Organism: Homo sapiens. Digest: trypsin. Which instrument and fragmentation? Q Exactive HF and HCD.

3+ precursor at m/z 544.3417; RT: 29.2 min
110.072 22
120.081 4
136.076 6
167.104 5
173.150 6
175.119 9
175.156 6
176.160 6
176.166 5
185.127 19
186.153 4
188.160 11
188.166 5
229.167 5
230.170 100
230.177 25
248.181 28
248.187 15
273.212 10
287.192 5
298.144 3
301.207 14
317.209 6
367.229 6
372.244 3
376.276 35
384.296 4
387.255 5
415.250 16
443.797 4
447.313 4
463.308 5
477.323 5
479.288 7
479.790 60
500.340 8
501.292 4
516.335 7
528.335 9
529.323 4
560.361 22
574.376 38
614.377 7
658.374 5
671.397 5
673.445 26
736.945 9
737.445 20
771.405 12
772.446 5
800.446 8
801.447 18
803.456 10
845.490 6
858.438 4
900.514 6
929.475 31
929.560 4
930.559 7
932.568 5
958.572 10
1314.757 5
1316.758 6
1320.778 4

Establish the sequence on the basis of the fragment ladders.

A precursor at m/z 544.3417 with charge 3+ means a neutral mass of 1630.003 Da.

y series (read from the C-terminus; start 19.018, water plus a proton):
y1 376.276: +357.258 = K(+229.16)
y2 477.323: +101.047 = T
y3 574.376: +97.053 = P
y4 673.445: +99.069 = V
y6 845.490: +172.045 = a gap (could be D + G, in either order)
Subtract the last y ion from the whole peptide (MH+): 785.52 = an unassigned stretch

The b ions, taken from the N-terminus, build up from a proton (1.007):
b1 301.207: +300.200 = A with the terminal +229.16
b2 372.244: +71.037 = A
b? 958.572: +586.328 = an unassigned stretch

The complement of y 845.490 lies 414.28 from b 372.244: a gap (could be G + K(+229.16), in either order)

Partial sequence: [TMT6plex]-AA[414.28][172.045]VPTK[TMT6plex].

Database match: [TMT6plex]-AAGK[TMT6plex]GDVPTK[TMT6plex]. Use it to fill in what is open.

414.28: GK[TMT6plex], 414.279 by calculation
172.045: GD, 172.048 by calculation
The peptide's calculated mass is 1630.002 Da.

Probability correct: 0.99
Marked peaks: 230.170: cleaved tag | 273.212: a1 | 301.207: b1 | 372.244: b2 | 376.276: y1 | 477.323: y2 | 479.790: b6(2+) | 529.323: b7(2+) | 574.376: y3 | 673.445: y4 | 845.490: y6 | 958.572: b6